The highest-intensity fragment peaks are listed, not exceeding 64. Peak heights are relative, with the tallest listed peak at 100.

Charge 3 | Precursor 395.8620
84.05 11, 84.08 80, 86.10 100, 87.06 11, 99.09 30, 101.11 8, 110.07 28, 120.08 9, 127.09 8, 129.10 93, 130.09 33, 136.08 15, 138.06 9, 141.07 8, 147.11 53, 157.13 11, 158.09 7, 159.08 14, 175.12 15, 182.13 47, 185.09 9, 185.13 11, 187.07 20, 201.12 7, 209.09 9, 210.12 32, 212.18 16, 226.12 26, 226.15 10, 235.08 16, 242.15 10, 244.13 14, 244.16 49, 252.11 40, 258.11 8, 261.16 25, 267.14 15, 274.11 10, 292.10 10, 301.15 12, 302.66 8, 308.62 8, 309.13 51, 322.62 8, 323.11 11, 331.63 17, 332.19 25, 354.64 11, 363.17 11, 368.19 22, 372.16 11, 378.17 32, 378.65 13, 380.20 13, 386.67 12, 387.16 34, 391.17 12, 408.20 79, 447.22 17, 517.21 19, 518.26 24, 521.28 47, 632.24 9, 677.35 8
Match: NHGVIM(+15.99)ADANK - confident
Calculated monoisotopic mass: 1184.5608 Da
Mass error: +2.8 ppm
Share of listed intensity explained: 55%
Species: Caenorhabditis elegans
Order taken from the database: N1-H2, M6-A7
Peak assignments: Imm-K-NH3 84.08, Imm-L/I 86.10, a1 87.06, Imm-K 101.11, Imm-H 110.07, y1-H2O 129.10, y1-NH3 130.09, y1 147.11, int. AD-CO 159.08, int. AD 187.07, b2-NH3 235.08, y2-NH3 244.13, b2 252.11, int. ADA 258.11, y2 261.16, b3-NH3 292.10, b3 309.13, y3 332.19, a4 380.20, b4-NH3 391.17, b4 408.20, y4 447.22, b5 521.28

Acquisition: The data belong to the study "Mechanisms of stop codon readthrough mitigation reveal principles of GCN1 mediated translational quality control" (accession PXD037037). Species in the dataset: Caenorhabditis elegans and Homo sapiens. Digestion of the proteins employed trypsin. Measured on Q Exactive HF (HCD).